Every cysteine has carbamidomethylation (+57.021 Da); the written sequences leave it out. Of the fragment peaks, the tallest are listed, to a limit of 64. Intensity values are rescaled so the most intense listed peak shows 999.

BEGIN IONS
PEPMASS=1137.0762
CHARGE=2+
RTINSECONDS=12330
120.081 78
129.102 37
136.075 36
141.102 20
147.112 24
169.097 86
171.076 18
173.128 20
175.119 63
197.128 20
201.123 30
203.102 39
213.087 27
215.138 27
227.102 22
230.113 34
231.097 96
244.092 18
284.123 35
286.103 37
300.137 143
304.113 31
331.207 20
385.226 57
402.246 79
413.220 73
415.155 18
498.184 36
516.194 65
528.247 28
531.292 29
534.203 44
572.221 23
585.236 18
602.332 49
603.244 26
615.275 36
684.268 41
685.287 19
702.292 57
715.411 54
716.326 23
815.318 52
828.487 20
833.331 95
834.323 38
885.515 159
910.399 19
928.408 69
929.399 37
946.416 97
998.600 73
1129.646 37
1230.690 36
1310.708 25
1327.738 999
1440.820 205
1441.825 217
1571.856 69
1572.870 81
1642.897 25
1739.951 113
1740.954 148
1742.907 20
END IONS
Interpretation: TQ(+0.98)TSDPAMLPTMIGLLAEAGVR
Conf.: 0.99
Calculated monoisotopic mass: 2272.1443 Da; Error: -2.8 ppm; Protein's organism: Homo sapiens; Precursor neutral mass: 2272.138 Da
Assignments: 1327.738 -> y13; 1441.825 -> y14 iso1; 1440.820 -> y14; 885.515 -> y9; 1740.954 -> y17 iso1; 300.137 -> internal PAM; 1739.951 -> y17; 946.416 -> b9; 231.097 -> b2; 833.331 -> b8; 169.097 -> internal PA; 1572.870 -> y15 iso1; 402.246 -> y4; 413.220 -> internal PAML; 998.600 -> y10; 1571.856 -> y15; 928.408 -> b9-H2O; 516.194 -> b5-H2O; 175.119 -> y1; 702.292 -> b7; 715.411 -> y7; 815.318 -> b8-H2O; 602.332 -> y6; 534.203 -> b5; 203.102 -> a2; 286.103 -> internal TSD-H2O; 1129.646 -> y11; 929.399 -> b9-NH3; 1230.690 -> y12; 284.123 -> internal DPA; 304.113 -> internal TSD; 531.292 -> y5; 213.087 -> b2-H2O; 1642.897 -> y16; 1310.708 -> y13-NH3; 828.487 -> y8; 141.102 -> internal PA-CO; 331.207 -> y3

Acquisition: Sample source (organism): Homo sapiens. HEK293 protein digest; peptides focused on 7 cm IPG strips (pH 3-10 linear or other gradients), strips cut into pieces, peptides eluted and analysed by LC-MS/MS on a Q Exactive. The proteins had been digested by trypsin. Acquired with HCD fragmentation.